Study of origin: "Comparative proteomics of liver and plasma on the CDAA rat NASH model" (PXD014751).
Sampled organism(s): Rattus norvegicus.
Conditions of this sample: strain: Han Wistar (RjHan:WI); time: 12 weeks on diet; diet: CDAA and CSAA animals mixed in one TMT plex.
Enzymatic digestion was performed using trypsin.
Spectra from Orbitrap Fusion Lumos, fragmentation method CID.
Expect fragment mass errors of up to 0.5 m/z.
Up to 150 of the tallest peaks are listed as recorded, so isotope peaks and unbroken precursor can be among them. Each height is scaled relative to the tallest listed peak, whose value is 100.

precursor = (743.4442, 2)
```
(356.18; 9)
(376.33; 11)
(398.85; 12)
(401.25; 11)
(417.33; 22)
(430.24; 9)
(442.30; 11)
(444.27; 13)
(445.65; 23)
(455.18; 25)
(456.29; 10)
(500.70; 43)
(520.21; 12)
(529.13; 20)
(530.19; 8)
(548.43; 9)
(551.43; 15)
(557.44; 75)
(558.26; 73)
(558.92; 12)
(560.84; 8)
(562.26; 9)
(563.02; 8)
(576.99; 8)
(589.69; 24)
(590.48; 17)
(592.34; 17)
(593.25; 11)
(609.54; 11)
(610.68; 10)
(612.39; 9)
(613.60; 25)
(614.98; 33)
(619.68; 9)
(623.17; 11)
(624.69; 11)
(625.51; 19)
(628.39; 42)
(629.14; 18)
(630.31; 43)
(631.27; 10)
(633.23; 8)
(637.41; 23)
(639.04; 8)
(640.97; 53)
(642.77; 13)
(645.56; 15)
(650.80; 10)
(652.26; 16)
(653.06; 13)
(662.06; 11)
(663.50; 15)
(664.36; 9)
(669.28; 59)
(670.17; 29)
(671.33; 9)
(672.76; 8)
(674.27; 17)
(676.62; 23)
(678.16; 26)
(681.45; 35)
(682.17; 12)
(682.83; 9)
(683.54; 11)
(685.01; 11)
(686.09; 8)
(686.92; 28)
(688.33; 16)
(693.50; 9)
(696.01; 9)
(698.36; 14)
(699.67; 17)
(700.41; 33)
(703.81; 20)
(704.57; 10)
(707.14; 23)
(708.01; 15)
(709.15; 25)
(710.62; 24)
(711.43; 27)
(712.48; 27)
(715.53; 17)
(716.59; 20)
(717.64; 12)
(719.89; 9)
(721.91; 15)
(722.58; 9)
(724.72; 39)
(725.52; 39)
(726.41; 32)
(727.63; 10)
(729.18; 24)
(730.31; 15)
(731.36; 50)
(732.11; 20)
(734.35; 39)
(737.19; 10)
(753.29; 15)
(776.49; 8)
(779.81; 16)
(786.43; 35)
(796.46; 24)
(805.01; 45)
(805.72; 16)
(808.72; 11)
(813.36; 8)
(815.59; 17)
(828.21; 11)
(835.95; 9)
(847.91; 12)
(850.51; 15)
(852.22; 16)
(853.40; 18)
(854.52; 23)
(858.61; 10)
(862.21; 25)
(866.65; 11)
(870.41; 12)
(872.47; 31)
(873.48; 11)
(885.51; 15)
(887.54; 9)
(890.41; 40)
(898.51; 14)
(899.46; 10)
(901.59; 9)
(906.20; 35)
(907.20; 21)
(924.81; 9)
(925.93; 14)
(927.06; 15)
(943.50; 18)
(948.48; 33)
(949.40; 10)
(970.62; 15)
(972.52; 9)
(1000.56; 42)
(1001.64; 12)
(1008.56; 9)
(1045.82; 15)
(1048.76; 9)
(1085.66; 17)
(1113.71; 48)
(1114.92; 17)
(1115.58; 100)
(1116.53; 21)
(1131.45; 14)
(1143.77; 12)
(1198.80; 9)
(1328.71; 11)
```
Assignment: (+229.16)-LSLQDVAELLR
Est. probability: 90%
Modifications: a TMT 6/10/11-plex tag on the N-terminus | Molecular formula: C63[13C]4H117N16[15N]O20 | Matched intensity: 7% | Backbone bonds with an ion: 8 of 10 | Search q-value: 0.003 | From protein: Sirtuin 3 (Sirt3, A0A8I5XWT5) | Observed mass: 1484.874 Da
Explained peaks: 734.35 -> precursor-H2O 2+ | 786.43 -> b5 | 700.41 -> y6 | 943.50 -> y8 | 815.59 -> y7 | 1085.66 -> b8 | 885.51 -> b6 | 1143.77 -> y10 | 401.25 -> y3 | 1198.80 -> b9 | 430.24 -> b2